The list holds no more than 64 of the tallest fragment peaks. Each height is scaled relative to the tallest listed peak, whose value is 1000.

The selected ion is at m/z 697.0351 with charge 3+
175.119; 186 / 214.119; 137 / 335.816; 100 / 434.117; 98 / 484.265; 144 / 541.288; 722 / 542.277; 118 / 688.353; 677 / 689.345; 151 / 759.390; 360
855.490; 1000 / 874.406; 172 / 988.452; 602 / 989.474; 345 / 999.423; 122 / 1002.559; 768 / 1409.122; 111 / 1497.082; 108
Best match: KGLTALGDVFVNDAFGTAHR
Estimated confidence: 0.90
Other contenders: none
Modified residues: none
Formula: C93H145N27O28
Intensity explained: 81%
Bond coverage: 9 of 19
Neutral mass: 2088.083 Da
Annotation:
175.119; 186 <y1> / 214.119; 137 <internal VN> / 335.816; 100 <?> / 434.117; 98 <?> / 484.265; 144 <y4> / 541.288; 722 <y5> / 542.277; 118 <?> / 688.353; 677 <y6> / 689.345; 151 <?> / 759.390; 360 <y7>
855.490; 1000 <b9> / 874.406; 172 <y8> / 988.452; 602 <y9> / 989.474; 345 <?> / 999.423; 122 <?> / 1002.559; 768 <b10> / 1409.122; 111 <?> / 1497.082; 108 <?>

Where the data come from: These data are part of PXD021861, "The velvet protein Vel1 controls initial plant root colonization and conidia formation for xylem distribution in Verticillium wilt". The sample analysed here came from Verticillium dahliae JR2. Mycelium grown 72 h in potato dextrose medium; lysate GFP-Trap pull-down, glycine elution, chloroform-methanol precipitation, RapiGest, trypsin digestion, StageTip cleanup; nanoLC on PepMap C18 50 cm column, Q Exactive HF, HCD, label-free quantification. Conditions of this sample: strain: JR2; material: mycelium; medium: potato dextrose medium; time: 72 h growth; extract: GFP-Trap affinity pull-down. The digest was prepared with trypsin. Analysis was carried out on Q Exactive HF. Fragment m/z values are singly charged equivalents where a charge could be assigned, and as recorded otherwise.